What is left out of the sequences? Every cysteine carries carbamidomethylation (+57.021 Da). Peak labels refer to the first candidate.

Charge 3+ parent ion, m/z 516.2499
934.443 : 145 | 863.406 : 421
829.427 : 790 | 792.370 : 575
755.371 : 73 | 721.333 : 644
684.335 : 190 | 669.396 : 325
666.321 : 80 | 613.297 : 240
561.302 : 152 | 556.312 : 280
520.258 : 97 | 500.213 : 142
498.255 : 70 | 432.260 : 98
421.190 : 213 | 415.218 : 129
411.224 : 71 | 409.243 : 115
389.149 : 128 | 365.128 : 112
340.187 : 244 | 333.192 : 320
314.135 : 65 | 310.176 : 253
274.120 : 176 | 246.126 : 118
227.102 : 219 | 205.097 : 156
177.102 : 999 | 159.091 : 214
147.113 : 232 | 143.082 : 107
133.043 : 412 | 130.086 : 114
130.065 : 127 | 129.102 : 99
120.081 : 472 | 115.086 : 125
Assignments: 115.09 internal AA-CO; 129.10 y1-H2O; 130.09 y1-NH3; 133.04 imm. C(cam); 143.08 internal AA; 147.11 y1; 159.09 imm. W; 227.10 internal PE; 246.13 a2; 274.12 b2; 314.14 internal SPE; 333.19 y2; 340.19 internal PEL; 389.15 internal CEV; 411.22 internal PELA; 432.26 y3; 500.21 b4; 561.30 y4; 613.30 b5; 666.32 b6-H2O; 684.34 b6; 721.33 y5; 755.37 b7; 792.37 y6; 863.41 y7; 934.44 y8
Leading candidate: WSPELAAACEVWK
Confidence: almost certain, 99%
Mods: only the fixed ones | Formula: C71H103N17O20S | Mass error: -0.5 ppm | Observed mass: 1545.728 Da

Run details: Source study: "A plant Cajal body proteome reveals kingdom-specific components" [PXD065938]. This sample is of Nicotiana benthamiana origin. Enzyme used for proteolysis: trypsin. The software merged each recognised isotope cluster into one peak at charge 1.